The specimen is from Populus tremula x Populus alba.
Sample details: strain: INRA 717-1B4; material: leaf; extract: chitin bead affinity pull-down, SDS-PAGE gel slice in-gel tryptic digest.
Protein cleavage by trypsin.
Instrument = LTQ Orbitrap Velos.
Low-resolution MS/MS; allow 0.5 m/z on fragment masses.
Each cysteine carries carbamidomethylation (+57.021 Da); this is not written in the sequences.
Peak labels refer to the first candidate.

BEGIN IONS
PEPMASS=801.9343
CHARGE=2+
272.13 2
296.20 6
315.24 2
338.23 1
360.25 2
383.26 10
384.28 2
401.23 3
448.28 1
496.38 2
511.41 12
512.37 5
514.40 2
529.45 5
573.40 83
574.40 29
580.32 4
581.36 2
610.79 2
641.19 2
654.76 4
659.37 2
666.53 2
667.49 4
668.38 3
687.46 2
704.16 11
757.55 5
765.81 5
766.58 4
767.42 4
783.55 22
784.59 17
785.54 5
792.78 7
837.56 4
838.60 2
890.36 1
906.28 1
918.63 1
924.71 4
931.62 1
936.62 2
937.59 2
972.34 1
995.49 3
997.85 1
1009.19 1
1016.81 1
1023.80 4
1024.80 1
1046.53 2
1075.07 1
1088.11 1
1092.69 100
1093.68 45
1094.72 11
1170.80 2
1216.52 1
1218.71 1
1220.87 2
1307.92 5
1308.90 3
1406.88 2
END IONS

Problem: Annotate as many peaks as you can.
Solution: 580.32 = y5 | 667.49 = y6 +S | 837.56 = y8 +GL | 924.71 = y9 +S | 995.49 = y10 +A | 1092.69 = y11 +P | 1220.87 = y12 +K | 1307.92 = y13 +S | 654.76 = y13^2 | 704.16 = y14^2 +V | 296.20 = b3 +PVV | 383.26 = b4 +S | 511.41 = b5 +K | 936.62 = b10 | 1023.80 = b11 +S | 384.28 = b4 iso1 | 512.37 = b5 iso1 | 838.60 = y8 iso1 | 937.59 = b10 iso1 | 1024.80 = b11 iso1 | 1093.68 = y11 iso1 | 1308.90 = y13 iso1

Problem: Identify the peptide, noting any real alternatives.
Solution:
  PVVSKPASGLSFGNSR - very strong, 99%

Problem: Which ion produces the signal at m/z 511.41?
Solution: m/z 511.41: b5, the first 5 residues (PVVSK), charge 1+.

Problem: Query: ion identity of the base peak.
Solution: The peak at m/z 1092.69 is assigned to y11, which represents the last 11 residues (PASGLSFGNSR), charge 1+.

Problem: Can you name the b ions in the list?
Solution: b3, b4, b5, b10 and b11.